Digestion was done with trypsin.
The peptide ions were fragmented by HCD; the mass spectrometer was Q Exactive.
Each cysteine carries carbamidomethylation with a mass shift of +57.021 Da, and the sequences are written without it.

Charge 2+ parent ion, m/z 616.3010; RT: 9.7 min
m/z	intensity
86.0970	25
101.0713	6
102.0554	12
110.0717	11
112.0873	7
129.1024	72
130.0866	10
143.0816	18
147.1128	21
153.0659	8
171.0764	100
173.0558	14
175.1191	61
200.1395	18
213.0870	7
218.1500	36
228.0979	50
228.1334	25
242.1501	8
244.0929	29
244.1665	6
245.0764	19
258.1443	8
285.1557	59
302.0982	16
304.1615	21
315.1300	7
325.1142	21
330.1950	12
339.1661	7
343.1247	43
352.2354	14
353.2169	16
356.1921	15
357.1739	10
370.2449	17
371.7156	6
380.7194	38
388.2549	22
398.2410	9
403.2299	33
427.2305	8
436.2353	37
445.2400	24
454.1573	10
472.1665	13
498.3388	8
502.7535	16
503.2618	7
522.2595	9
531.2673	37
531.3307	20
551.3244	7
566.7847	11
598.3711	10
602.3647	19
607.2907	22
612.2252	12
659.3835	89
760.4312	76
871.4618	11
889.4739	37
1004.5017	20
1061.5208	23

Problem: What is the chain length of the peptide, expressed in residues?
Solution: 12 residues.

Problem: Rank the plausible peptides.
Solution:
1. [Formyl]-AAGDETGAKVER (90%)

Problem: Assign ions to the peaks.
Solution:
175.1191: y1 +R
304.1615: y2 +E
403.2299: y3 +V
602.3647: y5 +AK
659.3835: y6 +G
330.1950: y6^2
760.4312: y7 +T
380.7194: y7^2
889.4739: y8 +E
445.2400: y8^2
1004.5017: y9 +D
502.7535: y9^2
1061.5208: y10 +G
531.2673: y10^2
566.7847: y11^2 +A
171.0764: b2 +[Formyl]-AA
228.0979: b3 +G
343.1247: b4 +D
472.1665: b5 +E
371.7156: y7-H2O^2
871.4618: y8-H2O
436.2353: y8-H2O^2
522.2595: y10-H2O^2
153.0659: b2-H2O
325.1142: b4-H2O
454.1573: b5-H2O
612.2252: b7-H2O
143.0816: a2
315.1300: a4
607.2907: parent-H2O^2
173.0558: GD internal
200.1395: AK internal
244.0929: AGD internal
245.0764: DE internal
302.0982: GDE internal
102.0554: imm. E
112.0873: imm. R-NH3

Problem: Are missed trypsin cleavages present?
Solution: 1 altogether: after K9.

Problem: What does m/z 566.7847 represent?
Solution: The ion observed at m/z 566.7847 is y11^2. It represents the last 11 residues (AGDETGAKVER), charge 2+.

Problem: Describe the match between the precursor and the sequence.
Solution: Expected m/z 616.2993; deviation +2.8 ppm.